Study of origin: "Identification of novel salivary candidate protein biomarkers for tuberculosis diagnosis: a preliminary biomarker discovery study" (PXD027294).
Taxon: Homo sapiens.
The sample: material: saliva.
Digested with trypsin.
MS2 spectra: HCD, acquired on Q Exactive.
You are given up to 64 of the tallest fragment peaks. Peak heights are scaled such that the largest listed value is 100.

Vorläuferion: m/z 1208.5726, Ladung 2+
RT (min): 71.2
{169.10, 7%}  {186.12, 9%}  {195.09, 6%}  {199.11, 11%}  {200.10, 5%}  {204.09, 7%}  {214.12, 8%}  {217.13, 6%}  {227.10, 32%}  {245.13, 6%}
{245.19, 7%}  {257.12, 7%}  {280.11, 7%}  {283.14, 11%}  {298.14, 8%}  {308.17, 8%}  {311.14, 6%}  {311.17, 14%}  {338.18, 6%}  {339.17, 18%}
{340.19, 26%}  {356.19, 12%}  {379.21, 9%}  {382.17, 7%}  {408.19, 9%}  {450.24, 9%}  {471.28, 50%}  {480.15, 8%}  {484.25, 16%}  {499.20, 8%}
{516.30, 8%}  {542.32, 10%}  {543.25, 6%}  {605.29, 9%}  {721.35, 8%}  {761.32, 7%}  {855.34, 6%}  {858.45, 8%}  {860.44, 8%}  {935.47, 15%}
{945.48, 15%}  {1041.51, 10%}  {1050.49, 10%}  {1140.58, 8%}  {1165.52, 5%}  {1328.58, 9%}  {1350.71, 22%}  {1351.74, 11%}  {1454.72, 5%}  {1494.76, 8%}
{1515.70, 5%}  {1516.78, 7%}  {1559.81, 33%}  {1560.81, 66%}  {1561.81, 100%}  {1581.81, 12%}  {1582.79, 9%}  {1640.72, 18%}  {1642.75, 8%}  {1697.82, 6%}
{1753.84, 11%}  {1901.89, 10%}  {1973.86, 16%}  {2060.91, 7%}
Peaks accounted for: y5+ (484.25) | y10+ (1041.51) | y11+ +V (1140.58) | y13+ +PL (1350.71) | y15+ +GS (1494.76) | y16+ +S (1581.81) | y18+ +GD (1753.84) | b2+ +QA (200.10) | b3+ +G (257.12) | b4+ +V (356.19) | b4-H2O+ (338.18) | b4-NH3+ (339.17) | b5-NH3+ (499.20)
Suggested sequence: QAGVC(+57.02)FGDSGSPLVC(+57.02)NGLIHGIAS
Confidence: 0.90
Alternatives: none in contention
Modifications: carbamidomethylation on C5 and carbamidomethylation on C15 | Formula: C102H162N30O34S2 | Calculated monoisotopic mass: 2415.1311 Da | Precursor mass error: -0.2 ppm | Intensity explained: 17% | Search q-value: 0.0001 | Protein match: Neutrophil elastase (ELANE, P08246) | Taxon: Homo sapiens | Residues whose order the peaks leave open: Q1-A2, C5-F6, G7-D8, G10-S11, P12-L13, C15-I19, H20-S24